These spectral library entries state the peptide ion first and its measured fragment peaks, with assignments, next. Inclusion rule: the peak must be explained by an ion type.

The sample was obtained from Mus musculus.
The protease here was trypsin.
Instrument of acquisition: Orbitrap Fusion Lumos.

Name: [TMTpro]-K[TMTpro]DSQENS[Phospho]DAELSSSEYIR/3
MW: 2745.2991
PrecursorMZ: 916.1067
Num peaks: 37
136.08 67 immonium Y
158.09 59 y1-NH3+
175.12 371 y1+
271.18 59 y2-NH3+
288.20 69 y2+
305.21 134 whole tag
434.24 68 y3-NH3+
451.27 274 y3+
667.34 117 y5+
754.37 191 y6+
841.40 380 y7+
852.54 407 b2+
936.48 83 y8-H2O+
939.58 70 b3+
954.49 521 y8+
1039.64 103 a4+
1065.52 109 y9-H2O+
1067.63 152 b4+
1083.53 225 y9+
1136.56 221 y10-H2O+
1154.57 999 y10+
1168.68 80 a5+
1196.68 205 b5+
1251.58 95 y11-H2O+
1269.59 251 y11+
1310.72 186 b6+
1338.62 272 y12-H3PO4+
1379.74 110 b7-H3PO4+
1452.66 238 y13-H3PO4+
1494.77 266 b8-H3PO4+
1565.80 107 b9-H3PO4+
1581.70 138 y14-H3PO4+
1694.85 242 b10-H3PO4+
1792.82 80 b10+
1796.79 316 y16-H3PO4+
1807.93 67 b11-H3PO4+
1911.81 87 y17-H3PO4+
Chance of being right: 0.99

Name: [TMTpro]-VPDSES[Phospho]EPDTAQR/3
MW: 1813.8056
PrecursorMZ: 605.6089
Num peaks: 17
158.09 59 y1-NH3+
175.12 369 y1+
305.21 160 whole tag
374.21 65 y3+
376.29 184 a1+
404.28 924 b1+
475.26 386 y4+
590.29 241 y5+
616.36 364 b3+
669.33 80 y6-H2O+
685.38 62 b4-H2O+
687.34 999 y6+
703.39 138 b4+
798.37 68 y7-H2O+
885.40 54 y8-H3PO4+
901.46 78 b6-H3PO4+
1030.50 63 b7-H3PO4+
Chance of being right: 0.98